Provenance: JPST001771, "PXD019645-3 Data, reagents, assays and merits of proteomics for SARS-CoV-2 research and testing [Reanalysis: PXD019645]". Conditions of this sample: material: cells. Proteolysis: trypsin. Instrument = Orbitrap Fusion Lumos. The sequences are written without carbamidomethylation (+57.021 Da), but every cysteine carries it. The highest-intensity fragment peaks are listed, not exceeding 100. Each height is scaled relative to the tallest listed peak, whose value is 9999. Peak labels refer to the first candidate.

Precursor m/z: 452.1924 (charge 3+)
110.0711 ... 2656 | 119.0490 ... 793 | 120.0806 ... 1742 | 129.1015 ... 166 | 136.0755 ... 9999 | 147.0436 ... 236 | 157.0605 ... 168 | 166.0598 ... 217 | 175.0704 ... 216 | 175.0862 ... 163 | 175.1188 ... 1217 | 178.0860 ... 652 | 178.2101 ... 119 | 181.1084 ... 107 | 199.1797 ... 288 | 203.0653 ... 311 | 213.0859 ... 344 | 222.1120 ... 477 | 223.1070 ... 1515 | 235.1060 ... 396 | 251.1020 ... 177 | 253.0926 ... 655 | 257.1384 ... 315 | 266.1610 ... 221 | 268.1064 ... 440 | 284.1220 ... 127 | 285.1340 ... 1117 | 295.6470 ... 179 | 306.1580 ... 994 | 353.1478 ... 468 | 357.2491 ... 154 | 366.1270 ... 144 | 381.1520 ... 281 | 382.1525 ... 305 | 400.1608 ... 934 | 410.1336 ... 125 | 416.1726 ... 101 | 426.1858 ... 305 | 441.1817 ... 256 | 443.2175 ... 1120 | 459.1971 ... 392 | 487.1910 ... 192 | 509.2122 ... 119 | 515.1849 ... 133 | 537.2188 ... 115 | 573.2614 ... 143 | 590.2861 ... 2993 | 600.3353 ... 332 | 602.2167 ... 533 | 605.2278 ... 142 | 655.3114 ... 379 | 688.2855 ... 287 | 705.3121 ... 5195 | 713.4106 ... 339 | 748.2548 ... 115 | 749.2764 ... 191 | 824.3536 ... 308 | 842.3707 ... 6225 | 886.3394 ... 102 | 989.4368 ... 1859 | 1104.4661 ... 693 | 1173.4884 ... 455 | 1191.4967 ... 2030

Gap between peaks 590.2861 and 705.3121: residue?
gap=115.0260; residue=aspartate (D); residue mass=115.0269

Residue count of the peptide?
10 residues long.

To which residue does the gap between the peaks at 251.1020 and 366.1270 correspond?
Gap: 115.0250 | Match: aspartate (D) | Residue mass: 115.0269

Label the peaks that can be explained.
175.1188 y1
306.1580 y2
443.2175 y3
222.1120 y3^2
590.2861 y4
295.6470 y4^2
705.3121 y5
842.3707 y6
989.4368 y7
1104.4661 y8
1191.4967 y9
251.1020 b2
366.1270 b3
573.2614 y4-17
688.2855 y5-17
824.3536 y6-18
1173.4884 y9-18
223.1070 a2
175.0704 int SD-28
203.0653 int SD
253.0926 int HD
257.1384 int FH-28
285.1340 int FH
400.1608 int DFH
416.1726 int FHM
487.1910 int SDFH
515.1849 int DFHD
537.2188 int HDFH
110.0711 Imm-H
120.0806 Imm-F
136.0755 Imm-Y

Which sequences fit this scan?
YSDFHDFHMR
Conf.: 99%
Lower-ranked matches: none close